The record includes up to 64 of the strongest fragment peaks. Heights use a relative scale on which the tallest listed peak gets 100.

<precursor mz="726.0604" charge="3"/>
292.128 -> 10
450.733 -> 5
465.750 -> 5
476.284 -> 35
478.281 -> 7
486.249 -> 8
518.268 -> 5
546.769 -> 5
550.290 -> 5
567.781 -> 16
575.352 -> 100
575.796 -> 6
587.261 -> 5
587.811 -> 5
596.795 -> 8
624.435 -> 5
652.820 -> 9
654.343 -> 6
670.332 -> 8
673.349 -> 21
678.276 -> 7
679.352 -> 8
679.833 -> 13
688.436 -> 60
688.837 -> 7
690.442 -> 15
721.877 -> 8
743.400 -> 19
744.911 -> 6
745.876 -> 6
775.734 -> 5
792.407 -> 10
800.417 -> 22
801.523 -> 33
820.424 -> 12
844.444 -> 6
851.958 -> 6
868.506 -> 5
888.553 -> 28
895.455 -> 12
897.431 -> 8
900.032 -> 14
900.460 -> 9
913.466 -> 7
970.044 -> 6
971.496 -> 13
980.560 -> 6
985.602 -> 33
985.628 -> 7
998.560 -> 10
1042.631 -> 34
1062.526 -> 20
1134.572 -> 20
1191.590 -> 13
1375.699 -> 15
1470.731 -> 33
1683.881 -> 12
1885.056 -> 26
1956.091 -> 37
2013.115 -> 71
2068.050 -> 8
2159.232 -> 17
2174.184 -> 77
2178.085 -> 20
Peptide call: YGASLLH(cam)TYAGPSLLVLSTR (prob. 65%)
Precursor neutral mass: 2175.159 Da
Fragment assignments: 292.128 is b3+; 450.733 is b8++; 476.284 is y4+; 567.781 is b10++; 575.352 is y5+; 688.436 is y6+; 792.407 is b15-H2O++; 801.523 is y7+; 888.553 is y8+; 900.460 is b8+; 970.044 is y18-NH3++; 985.602 is y9+; 998.560 is y19-NH3++; 1042.631 is y10+; 1134.572 is b10+; 1191.590 is b11+; 1470.731 is b14-H2O+; 1885.056 is y17+; 1956.091 is y18+; 2013.115 is y19+

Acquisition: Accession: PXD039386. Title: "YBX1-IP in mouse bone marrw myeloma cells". The sample is from Mus musculus. Proteins interacting with YBX1 were immunoprecipitated from total lysate of mouse bone marrow myeloma cells using a YBX1 antibody and identified by mass spectrometry. Conditions of this sample: material: bone marrow myeloma cells; treatment: immunoprecipitation with anti-YBX1 antibody; extract: YBX1 immunoprecipitate, in-gel trypsin digest. Protease used: trypsin. Instrument: Q Exactive HF; fragmentation: CID.